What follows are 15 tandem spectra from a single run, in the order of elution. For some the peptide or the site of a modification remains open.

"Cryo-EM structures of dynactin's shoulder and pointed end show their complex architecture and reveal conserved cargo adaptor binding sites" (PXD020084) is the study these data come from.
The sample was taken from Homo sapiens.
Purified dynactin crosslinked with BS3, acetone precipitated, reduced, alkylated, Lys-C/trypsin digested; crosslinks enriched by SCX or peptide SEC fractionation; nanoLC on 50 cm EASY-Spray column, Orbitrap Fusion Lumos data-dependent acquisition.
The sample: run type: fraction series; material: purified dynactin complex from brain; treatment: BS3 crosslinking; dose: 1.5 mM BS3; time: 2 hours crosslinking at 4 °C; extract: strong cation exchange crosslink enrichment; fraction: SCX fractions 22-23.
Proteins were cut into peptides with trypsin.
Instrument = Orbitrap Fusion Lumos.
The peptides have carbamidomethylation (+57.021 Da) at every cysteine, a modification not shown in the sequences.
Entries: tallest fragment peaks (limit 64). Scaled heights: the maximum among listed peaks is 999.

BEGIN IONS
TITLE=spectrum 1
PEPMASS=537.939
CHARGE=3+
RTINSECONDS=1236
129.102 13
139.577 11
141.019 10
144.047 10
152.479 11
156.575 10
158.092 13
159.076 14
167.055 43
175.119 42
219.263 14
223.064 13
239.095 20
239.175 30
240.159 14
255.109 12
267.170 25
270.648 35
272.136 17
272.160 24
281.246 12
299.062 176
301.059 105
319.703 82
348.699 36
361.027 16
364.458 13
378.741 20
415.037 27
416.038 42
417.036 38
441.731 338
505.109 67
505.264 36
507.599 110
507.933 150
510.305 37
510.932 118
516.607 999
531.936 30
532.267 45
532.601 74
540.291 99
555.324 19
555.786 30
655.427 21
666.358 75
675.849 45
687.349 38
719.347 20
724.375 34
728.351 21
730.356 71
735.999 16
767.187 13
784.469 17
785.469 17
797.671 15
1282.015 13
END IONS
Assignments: 175.119 = y1+ +R | 540.291 = y5+ | 270.648 = y5++ | 348.699 = y6++ +R | 441.731 = y8++ +GE | 555.786 = y10++ +LD | 730.356 = b6+ | 719.347 = b13++ | 158.092 = y1-NH3+ | 272.136 = y2-NH3+ | 675.849 = y12-NH3++ | 724.375 = y13-NH3++ | 666.358 = b6-CH4SO+ | 516.607 = parent-CH4SO+++ | 531.936 = parent-H2O+++ | 532.267 = parent-NH3+++ | 532.601 = parent-NH3+++ 13C
Proposed peptide: M[+15.9949]PTRLDGERPGPNR [0.90]
PTMs: oxidation on M1

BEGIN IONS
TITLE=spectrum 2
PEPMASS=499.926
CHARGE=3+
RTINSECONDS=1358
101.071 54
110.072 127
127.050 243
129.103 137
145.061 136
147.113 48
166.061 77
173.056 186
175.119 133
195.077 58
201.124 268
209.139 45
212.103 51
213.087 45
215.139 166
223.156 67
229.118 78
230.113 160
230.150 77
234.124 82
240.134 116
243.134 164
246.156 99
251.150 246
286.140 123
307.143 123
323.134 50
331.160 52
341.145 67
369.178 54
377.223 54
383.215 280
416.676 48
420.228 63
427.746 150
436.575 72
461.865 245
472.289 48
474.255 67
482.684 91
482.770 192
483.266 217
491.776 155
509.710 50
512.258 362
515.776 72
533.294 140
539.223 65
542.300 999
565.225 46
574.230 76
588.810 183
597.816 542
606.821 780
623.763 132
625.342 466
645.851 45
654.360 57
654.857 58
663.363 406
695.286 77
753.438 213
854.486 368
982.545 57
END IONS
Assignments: 175.119 = y1+ +R | 246.156 = y2+ +A | 383.215 = y3+ +H | 512.258 = y4+ +E | 625.342 = y5+ +L | 753.438 = y6+ +K | 377.223 = y6++ | 854.486 = y7+ +T | 427.746 = y7++ | 982.545 = y8+ +Q | 491.776 = y8++ | 542.300 = y9++ +T | 606.821 = y10++ +E | 663.363 = y11++ +L | 173.056 = b2+ +GD | 286.140 = b3+ +L | 482.770 = y8-H2O++ | 483.266 = y8-NH3++ | 533.294 = y9-H2O++ | 597.816 = y10-H2O++ | 654.360 = y11-H2O++ | 145.061 = a2+ | 201.124 = internal DL-CO | 212.103 = internal TQ-H2O | 215.139 = internal LE-CO | 229.118 = internal DL | 230.113 = internal TQ | 230.150 = internal TK | 243.134 = internal LE | 331.160 = internal TQT | 101.071 = Q immonium | 110.072 = H immonium | 654.857 = y11-H2O++ 13C
Proposed peptide: GDLETQTKLEHAR [0.99]
PTMs: none

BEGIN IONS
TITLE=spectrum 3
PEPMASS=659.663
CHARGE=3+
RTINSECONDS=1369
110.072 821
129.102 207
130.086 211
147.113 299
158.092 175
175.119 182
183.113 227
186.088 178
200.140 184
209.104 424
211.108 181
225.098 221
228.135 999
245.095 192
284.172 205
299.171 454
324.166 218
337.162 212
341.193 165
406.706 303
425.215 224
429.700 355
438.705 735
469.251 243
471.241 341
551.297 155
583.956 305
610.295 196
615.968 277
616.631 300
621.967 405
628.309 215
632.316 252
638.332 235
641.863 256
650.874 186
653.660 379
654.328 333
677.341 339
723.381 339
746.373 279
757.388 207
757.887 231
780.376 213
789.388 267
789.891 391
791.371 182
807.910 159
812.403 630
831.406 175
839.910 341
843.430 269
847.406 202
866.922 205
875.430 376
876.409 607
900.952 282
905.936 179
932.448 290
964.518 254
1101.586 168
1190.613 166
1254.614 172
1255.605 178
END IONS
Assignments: 147.113 = y1+ +K | 284.172 = y2+ +H | 341.193 = y3+ +G | 469.251 = y5+ +GA | 632.316 = y6+ +Y | 876.409 = y8+ +PM[+15.9949] | 438.705 = y8++ | 1254.614 = y11+ +IQH | 677.341 = y12++ +V | 789.388 = y14++ +SH | 839.910 = y15++ +T | 875.430 = y16++ +A | 583.956 = y16+++ | 932.448 = y17++ +N | 621.967 = y17+++ | 228.135 = b2+ +IN | 299.171 = b3+ +A | 723.381 = b7+ | 964.518 = b9+ +IQ | 1101.586 = b10+ +H | 551.297 = b10++ | 847.406 = b16++ | 129.102 = y1-H2O+ | 130.086 = y1-NH3+ | 324.166 = y3-NH3+ | 812.403 = y8-CH4SO+ | 406.706 = y8-CH4SO++ | 1190.613 = y11-CH4SO+ | 757.388 = y14-CH4SO++ | 780.376 = y14-H2O++ | 807.910 = y15-CH4SO++ | 831.406 = y15-NH3++ | 843.430 = y16-CH4SO++ | 866.922 = y16-NH3++ | 211.108 = b2-NH3+ | 200.140 = a2+ | 638.332 = parent-CH4SO+++ | 653.660 = parent-H2O+++ | 158.092 = internal NA-CO | 186.088 = internal NA | 225.098 = internal SH | 245.095 = internal PM[+15.9949] | 425.215 = internal TSHV | 110.072 = H immonium | 757.887 = y14-CH4SO++ 13C | 789.891 = y14++ 13C
Proposed peptide: INATSHVIQHPM[+15.9949]YGAGHK [0.99]
PTMs: oxidation on M12

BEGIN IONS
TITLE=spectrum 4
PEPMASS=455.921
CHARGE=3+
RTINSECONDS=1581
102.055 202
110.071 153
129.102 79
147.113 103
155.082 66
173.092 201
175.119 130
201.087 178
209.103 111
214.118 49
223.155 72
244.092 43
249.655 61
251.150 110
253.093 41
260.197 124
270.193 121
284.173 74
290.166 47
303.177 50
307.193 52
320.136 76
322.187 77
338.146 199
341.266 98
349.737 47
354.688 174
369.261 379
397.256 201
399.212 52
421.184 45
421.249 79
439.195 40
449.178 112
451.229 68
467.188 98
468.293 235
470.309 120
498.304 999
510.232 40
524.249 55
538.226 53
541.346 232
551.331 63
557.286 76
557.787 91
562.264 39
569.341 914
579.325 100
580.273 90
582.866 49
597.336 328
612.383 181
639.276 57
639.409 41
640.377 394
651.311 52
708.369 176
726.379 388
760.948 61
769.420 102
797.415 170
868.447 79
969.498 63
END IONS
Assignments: 147.113 = y1+ +K | 260.197 = y2+ +L | 397.256 = y3+ +H | 468.293 = y4+ +A | 597.336 = y5+ +E | 726.379 = y6+ +E | 797.415 = y7+ +A | 399.212 = y7++ | 868.447 = y8+ +A | 270.193 = b2+ +RL | 369.261 = b3+ +V | 498.304 = b4+ +E | 249.655 = b4++ | 569.341 = b5+ +A | 640.377 = b6+ +A | 769.420 = b7+ +E | 969.498 = b9+ +EA | 129.102 = y1-H2O+ | 579.325 = y5-H2O+ | 290.166 = y5-H2O++ | 708.369 = y6-H2O+ | 354.688 = y6-H2O++ | 551.331 = b5-H2O+ | 341.266 = a3+ | 470.309 = a4+ | 541.346 = a5+ | 612.383 = a6+ | 173.092 = internal EA-CO | 201.087 = internal EA | 209.103 = internal AH | 223.155 = internal HL-CO | 251.150 = internal HL | 320.136 = internal EAH-H2O | 322.187 = internal AHL | 338.146 = internal EAH | 451.229 = internal EAHL | 467.188 = internal EEAH | 102.055 = E immonium | 110.071 = H immonium
Proposed peptide: RLVEAAEEAHLK [0.99]
PTMs: none

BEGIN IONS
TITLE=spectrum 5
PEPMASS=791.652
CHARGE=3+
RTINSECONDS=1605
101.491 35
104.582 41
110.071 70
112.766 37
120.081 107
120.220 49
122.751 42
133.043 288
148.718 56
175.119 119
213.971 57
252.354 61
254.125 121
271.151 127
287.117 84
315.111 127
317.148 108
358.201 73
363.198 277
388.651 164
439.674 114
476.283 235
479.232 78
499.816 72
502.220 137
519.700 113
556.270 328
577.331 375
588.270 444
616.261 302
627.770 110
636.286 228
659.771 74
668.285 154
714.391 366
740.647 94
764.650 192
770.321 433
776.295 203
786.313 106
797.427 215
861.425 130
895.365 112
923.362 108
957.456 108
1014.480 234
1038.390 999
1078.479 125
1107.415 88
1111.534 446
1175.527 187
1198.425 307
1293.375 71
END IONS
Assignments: 175.119 = y1+ +R | 363.198 = y3+ +ST | 476.283 = y4+ +L | 577.331 = y5+ +T | 714.391 = y6+ +H | 861.425 = y7+ +M[+15.9949] | 1078.479 = y9+ +GC | 1175.527 = y10+ +P | 588.270 = y10++ | 668.285 = y11++ +C | 271.151 = b2+ +NR | 502.220 = b4+ +CA | 616.261 = b5+ +N | 776.295 = b6+ +C | 388.651 = b6++ | 923.362 = b7+ +F | 1038.390 = b8+ +D | 519.700 = b8++ | 1198.425 = b9+ +C | 797.427 = y7-CH4SO+ | 957.456 = y8-CH4SO+ | 1014.480 = y9-CH4SO+ | 1111.534 = y10-CH4SO+ | 556.270 = y10-CH4SO++ | 636.286 = y11-CH4SO++ | 659.771 = y11-NH3++ | 254.125 = b2-NH3+ | 895.365 = a7+ | 770.321 = parent-CH4SO+++ | 315.111 = internal CPG | 110.071 = H immonium | 120.081 = F immonium | 133.043 = C(cam) immonium
Proposed peptide: NRCANCFDCPGCM[+15.9949]HTLSTR [0.99]
PTMs: oxidation on M13

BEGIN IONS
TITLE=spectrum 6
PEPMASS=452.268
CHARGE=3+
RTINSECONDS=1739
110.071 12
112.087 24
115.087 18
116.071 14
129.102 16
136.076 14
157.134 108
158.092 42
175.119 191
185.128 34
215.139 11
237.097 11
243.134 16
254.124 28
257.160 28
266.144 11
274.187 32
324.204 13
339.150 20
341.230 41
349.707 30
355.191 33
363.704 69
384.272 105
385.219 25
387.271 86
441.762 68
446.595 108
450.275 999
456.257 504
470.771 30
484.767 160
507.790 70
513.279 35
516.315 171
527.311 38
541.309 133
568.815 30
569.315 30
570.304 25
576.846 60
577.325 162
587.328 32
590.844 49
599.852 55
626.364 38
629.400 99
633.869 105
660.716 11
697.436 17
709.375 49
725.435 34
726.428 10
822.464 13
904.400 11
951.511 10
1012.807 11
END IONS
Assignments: 175.119 = y1+ +R | 274.187 = y2+ +V | 387.271 = y3+ +L | 516.315 = y4+ +E | 629.400 = y5+ +I | 450.275 = y7++ +NR | 507.790 = y8++ +D | 185.128 = b2+ +AL | 341.230 = b3+ +R | 456.257 = b4+ +D | 570.304 = b5+ +N | 363.704 = b6++ +R | 484.767 = b8++ +IE | 541.309 = b9++ +L | 590.844 = b10++ +V | 158.092 = y1-NH3+ | 257.160 = y2-NH3+ | 441.762 = y7-NH3++ | 577.325 = y9-NH3++ | 633.869 = y10-NH3++ | 324.204 = b3-NH3+ | 709.375 = b6-NH3+ | 355.191 = b6-NH3++ | 822.464 = b7-NH3+ | 157.134 = a2+ | 446.595 = parent-NH3+++ | 215.139 = internal IE-CO | 243.134 = internal IE | 385.219 = internal LRD | 513.279 = internal NRIE | 112.087 = R-NH3 immonium
Proposed peptide: ALRDNRIELVR [0.99]
PTMs: none

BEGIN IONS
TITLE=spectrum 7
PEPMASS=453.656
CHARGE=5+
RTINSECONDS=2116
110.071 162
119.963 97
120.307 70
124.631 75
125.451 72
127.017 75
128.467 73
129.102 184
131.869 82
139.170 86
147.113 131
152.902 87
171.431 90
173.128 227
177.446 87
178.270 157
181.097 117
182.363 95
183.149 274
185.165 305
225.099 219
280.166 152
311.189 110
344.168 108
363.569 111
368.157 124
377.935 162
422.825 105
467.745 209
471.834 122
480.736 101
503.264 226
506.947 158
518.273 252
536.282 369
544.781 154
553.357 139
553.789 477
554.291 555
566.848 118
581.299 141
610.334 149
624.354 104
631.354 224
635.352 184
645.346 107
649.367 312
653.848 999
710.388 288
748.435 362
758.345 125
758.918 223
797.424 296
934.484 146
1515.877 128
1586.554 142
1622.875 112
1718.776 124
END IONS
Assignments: 147.113 = y1+ +K | 553.357 = y4+ +RHI | 797.424 = y6+ +ED | 934.484 = y7+ +H | 467.745 = y7++ | 503.264 = y8++ +A | 553.789 = y9++ +T | 610.334 = y10++ +I | 653.848 = y11++ +S | 710.388 = y12++ +I | 758.918 = y13++ +P | 635.352 = b6+ | 748.435 = b7+ +L | 129.102 = y1-H2O+ | 544.781 = y9-H2O++ | 185.165 = a2+ | 225.099 = internal SH | 110.071 = H immonium | 554.291 = y9++ 13C
Proposed peptide: VISHPTLPISITAHEDRHIK [0.99]
PTMs: none

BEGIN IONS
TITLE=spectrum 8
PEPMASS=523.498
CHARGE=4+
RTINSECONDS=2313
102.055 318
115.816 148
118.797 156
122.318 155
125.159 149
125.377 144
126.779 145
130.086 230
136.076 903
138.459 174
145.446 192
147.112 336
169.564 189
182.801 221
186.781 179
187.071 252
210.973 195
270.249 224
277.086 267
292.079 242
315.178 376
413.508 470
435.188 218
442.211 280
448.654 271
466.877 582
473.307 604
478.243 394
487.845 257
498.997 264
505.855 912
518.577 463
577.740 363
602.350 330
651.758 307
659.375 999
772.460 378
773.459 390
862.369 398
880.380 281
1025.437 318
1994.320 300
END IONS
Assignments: 147.112 = y1+ +K | 473.307 = y5+ | 602.350 = y6+ +E | 659.375 = y7+ +G | 772.460 = y8+ +L | 315.178 = b3+ +RTG | 478.243 = b4+ +Y | 880.380 = b8+ | 130.086 = y1-NH3+ | 862.369 = b8-H2O+ | 1025.437 = b9-H2O+ | 577.740 = b10-H2O++ | 651.758 = b11-NH3++ | 187.071 = internal GE | 277.086 = internal EM[+15.9949] | 102.055 = E immonium | 136.076 = Y immonium
Proposed peptide: RTGYESGEYEM[+15.9949]LGEGLGVK [0.90]
PTMs: oxidation on M11

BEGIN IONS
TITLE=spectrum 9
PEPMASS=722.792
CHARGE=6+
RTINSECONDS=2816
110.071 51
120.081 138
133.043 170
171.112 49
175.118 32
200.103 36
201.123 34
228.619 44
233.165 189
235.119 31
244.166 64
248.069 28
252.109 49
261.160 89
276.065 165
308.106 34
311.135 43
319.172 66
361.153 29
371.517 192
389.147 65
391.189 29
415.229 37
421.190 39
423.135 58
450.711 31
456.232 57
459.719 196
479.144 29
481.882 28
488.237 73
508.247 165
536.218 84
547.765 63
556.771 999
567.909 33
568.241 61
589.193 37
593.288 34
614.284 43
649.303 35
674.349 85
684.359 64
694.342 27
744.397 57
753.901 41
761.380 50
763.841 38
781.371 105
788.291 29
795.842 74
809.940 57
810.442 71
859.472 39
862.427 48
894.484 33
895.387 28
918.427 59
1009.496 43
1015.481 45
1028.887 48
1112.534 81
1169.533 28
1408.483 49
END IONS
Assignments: 175.118 = y1+ +R | 319.172 = y3+ +GS | 456.232 = y4+ +H | 228.619 = y4++ | 593.288 = y5+ +H | 694.342 = y6+ +T | 781.371 = y7+ +S | 391.189 = y7++ | 918.427 = y8+ +H | 459.719 = y8++ | 1015.481 = y9+ +P | 508.247 = y9++ | 1112.534 = y10+ +P | 556.771 = y10++ | 371.517 = y10+++ | 614.284 = y11++ +D | 481.882 = y13+++ +SE | 795.842 = y14++ +M[+15.9949] | 895.387 = y16++ +AQ | 261.160 = b2+ +LF | 421.190 = b3+ +C | 536.218 = b4+ +D | 649.303 = b5+ +I | 1028.887 = b16++ | 450.711 = y8-H2O++ | 547.765 = y10-H2O++ | 763.841 = y14-CH4SO++ | 233.165 = a2+ | 200.103 = internal QA | 235.119 = internal PH | 248.069 = internal CD-CO | 276.065 = internal CD | 308.106 = internal FC | 389.147 = internal CDI | 423.135 = internal FCD | 479.144 = internal M[+15.9949]SED | 110.071 = H immonium | 120.081 = F immonium | 133.043 = C(cam) immonium
Proposed peptide: LFCDICDCFDLHDTEDCPTQAQM[+15.9949]SEDPPHSTHHGSR [0.99]
PTMs: oxidation on M23

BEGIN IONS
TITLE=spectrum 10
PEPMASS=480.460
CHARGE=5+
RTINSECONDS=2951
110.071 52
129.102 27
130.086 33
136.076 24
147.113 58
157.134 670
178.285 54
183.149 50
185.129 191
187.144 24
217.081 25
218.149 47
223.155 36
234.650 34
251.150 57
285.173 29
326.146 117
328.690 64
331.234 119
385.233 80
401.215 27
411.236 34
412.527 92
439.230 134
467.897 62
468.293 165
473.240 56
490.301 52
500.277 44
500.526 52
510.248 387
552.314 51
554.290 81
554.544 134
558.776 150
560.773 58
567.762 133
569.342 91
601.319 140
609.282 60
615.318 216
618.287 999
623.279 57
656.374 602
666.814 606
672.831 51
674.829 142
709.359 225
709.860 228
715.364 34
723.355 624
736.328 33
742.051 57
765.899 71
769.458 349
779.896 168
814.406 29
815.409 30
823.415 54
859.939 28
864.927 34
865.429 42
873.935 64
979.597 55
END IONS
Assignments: 147.113 = y1+ +K | 218.149 = y2+ +A | 331.234 = y3+ +L | 468.293 = y4+ +H | 234.650 = y4++ | 569.342 = y5+ +T | 285.173 = y5++ | 656.374 = y6+ +S | 328.690 = y6++ | 769.458 = y7+ +I | 385.233 = y7++ | 979.597 = y9+ +PI | 490.301 = y9++ | 185.129 = b2+ +AL | 815.409 = b14++ | 129.102 = y1-H2O+ | 130.086 = y1-NH3+ | 552.314 = y5-NH3+ | 157.134 = a2+ | 326.146 = internal STH | 439.230 = internal ISTH | 110.071 = H immonium | 136.076 = Y immonium
Proposed peptide: ALTDYRAELRDDPIISTHLAK [0.90]
PTMs: none

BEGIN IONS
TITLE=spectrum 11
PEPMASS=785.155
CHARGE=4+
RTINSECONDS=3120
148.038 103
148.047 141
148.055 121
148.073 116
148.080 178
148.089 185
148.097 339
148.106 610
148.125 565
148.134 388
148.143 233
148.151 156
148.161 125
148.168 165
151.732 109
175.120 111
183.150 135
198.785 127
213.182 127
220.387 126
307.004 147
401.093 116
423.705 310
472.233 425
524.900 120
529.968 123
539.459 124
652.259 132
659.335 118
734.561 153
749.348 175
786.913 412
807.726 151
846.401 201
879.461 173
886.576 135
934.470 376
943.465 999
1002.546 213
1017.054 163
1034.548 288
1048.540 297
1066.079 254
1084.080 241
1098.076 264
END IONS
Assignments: 749.348 = y7+ | 846.401 = y8+ +P | 423.705 = y8++ | 943.465 = y9+ +P | 472.233 = y9++ | 148.089 = b3+++ +RRE | 786.913 = b14++ | 1048.540 = b19++ | 1098.076 = b20++ +V | 879.461 = y9-CH4SO+ | 934.470 = b17-H2O++
Proposed peptide: RREAEALLQSM[+15.9949]GLTPESPIVPPPM[+15.9949]SPSSK [0.60] or something else [0.40]

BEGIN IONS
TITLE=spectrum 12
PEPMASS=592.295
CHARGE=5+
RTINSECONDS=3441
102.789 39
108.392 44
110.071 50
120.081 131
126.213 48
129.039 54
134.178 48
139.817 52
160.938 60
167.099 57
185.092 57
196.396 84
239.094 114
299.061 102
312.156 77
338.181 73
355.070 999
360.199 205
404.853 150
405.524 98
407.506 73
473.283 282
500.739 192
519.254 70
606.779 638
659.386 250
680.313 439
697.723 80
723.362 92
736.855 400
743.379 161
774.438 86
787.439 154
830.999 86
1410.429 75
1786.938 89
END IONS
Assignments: 360.199 = y3+ +GQR | 473.283 = y4+ +L | 659.386 = y6+ +SV | 787.439 = y7+ +Q | 743.379 = y13++ | 500.739 = b8++ | 606.779 = b10++ +PD | 404.853 = b10+++ | 680.313 = b11++ +F | 736.855 = b12++ +L | 312.156 = internal PVD | 110.071 = H immonium | 120.081 = F immonium
Proposed peptide: RYDRAHSNPDFLPVDNCLQSVLGQR [0.90]
PTMs: only the fixed ones

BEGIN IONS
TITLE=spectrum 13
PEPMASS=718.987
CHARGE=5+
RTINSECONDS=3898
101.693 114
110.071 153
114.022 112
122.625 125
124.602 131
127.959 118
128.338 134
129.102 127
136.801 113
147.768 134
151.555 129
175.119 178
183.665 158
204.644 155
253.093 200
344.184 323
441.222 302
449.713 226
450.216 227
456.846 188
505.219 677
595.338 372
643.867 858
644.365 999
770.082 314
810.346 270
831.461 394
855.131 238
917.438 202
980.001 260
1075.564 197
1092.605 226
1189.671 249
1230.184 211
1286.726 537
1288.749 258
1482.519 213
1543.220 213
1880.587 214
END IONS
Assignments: 175.119 = y1+ +R | 1189.671 = y10+ | 595.338 = y10++ | 1286.726 = y11+ +P | 643.867 = y11++ | 505.219 = b4+ | 441.222 = b4-CH4SO+ | 449.713 = b9-H2O++ | 110.071 = H immonium | 450.216 = b9-H2O++ 13C | 644.365 = y11++ 13C
Proposed peptide: SRM[+15.9949]NPLGSGLALAISHASHFLQPPPHQSIIIER [0.60] or something else [0.40]

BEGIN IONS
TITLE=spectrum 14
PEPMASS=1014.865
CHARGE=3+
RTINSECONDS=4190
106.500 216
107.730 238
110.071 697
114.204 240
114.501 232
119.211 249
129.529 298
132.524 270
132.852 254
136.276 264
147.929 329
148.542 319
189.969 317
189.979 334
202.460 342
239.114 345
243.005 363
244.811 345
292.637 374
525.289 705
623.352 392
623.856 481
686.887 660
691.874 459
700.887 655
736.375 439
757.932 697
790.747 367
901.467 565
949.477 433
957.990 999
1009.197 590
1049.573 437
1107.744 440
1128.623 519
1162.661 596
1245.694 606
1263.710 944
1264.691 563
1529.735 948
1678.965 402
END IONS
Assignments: 1128.623 = y10+ | 1529.735 = y14+ | 736.375 = b6+ | 1049.573 = b9+ +SIL | 525.289 = b9++ | 1162.661 = b10+ +L | 1263.710 = b11+ +T | 700.887 = b12++ +H | 957.990 = b17++ | 901.467 = y8-NH3+ | 1245.694 = b11-H2O+ | 623.352 = b11-H2O++ | 949.477 = b17-NH3++ | 1009.197 = parent-NH3+++ | 239.114 = internal TH | 110.071 = H immonium | 623.856 = b11-H2O++ 13C
Proposed peptide: HLDRVDSILLTHIGDDNLPGINSMLQR [0.90]
PTMs: none

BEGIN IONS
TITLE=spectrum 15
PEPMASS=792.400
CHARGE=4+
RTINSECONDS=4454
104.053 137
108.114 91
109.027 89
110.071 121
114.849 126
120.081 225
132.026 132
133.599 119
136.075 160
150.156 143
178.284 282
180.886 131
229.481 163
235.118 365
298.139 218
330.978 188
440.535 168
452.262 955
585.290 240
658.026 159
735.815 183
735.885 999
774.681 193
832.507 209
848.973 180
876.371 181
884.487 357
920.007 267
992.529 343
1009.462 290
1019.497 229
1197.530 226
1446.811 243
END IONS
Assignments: 452.262 = y4+ | 832.507 = y8+ | 992.529 = y9+ +C | 735.885 = y14++ | 848.973 = y16++ +LL | 884.487 = y17++ +A | 920.007 = y18++ +A | 585.290 = b6+ | 1197.530 = b12+ | 235.118 = internal PH | 298.139 = internal PEA | 104.053 = M immonium | 110.071 = H immonium | 120.081 = F immonium | 136.075 = Y immonium
Proposed peptide: TSPEAVSGYSFAMAALLGGVHQCPLGIPHAK [0.90]
PTMs: only the fixed ones